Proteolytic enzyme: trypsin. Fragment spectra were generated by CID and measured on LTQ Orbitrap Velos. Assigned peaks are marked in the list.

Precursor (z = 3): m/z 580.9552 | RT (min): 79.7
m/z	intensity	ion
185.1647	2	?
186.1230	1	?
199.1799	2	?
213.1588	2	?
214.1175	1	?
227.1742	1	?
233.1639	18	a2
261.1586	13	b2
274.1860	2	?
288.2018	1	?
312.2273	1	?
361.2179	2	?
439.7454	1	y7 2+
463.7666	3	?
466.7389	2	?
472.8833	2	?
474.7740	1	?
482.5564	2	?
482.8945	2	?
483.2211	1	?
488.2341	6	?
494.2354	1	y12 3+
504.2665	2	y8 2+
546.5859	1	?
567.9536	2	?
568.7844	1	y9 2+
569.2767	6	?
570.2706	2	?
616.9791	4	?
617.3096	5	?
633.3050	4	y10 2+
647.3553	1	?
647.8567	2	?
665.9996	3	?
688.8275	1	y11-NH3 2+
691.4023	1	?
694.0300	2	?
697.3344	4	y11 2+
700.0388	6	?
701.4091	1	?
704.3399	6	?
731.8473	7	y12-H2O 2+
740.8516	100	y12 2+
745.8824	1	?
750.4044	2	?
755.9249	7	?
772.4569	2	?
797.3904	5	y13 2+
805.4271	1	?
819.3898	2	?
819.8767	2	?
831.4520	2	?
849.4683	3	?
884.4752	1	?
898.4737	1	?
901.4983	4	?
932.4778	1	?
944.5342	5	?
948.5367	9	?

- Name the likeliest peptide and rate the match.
  FLSQEEQ[Deamidated]MLKEMVK (95%)